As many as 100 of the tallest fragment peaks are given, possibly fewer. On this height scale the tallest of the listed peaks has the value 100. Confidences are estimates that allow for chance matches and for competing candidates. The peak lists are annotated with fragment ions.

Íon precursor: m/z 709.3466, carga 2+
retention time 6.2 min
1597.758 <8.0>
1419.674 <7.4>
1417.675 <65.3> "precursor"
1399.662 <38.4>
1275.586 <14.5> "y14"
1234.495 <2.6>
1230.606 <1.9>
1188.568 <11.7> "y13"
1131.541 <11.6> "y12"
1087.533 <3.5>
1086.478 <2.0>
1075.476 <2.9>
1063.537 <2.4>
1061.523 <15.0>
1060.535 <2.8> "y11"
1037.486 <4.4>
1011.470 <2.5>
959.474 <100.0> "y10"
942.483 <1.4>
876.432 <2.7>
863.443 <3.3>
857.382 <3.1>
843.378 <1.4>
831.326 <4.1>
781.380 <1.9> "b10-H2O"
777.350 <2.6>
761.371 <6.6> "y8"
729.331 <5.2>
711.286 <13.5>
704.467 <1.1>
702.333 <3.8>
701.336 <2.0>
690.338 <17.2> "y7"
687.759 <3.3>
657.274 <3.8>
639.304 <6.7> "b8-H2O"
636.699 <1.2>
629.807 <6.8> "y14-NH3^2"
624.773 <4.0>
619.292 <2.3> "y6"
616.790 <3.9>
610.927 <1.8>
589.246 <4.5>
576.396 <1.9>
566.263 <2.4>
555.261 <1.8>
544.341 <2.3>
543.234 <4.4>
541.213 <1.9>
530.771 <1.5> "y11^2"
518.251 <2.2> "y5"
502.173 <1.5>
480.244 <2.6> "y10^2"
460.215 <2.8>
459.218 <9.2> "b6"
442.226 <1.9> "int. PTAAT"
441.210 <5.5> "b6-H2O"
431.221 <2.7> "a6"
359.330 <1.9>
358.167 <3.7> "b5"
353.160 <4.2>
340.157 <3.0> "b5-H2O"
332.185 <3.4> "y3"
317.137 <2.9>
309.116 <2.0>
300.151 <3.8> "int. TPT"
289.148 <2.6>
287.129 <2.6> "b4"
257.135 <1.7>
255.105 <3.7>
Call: AASGATPTAATGEQGK
Reliability: high
PTMs: none | Chemical formula: C57H96N18O24 | Precursor mass error: -4.1 ppm | Matched intensity: 60% | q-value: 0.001 | From protein: tRNA-binding domain-containing protein (PDIGIT_LOCUS1919, A0A9W4XHN4) | Location: 253-268 | Residues whose order the peaks leave open: P7-T8, G12-E13, Q14-K16

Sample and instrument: Organism: Periconia digitata. The sample: strain: Y3 (CNCM I-4278); material: mycelium. Protein cleavage by trypsin. Instrument = timsTOF Pro.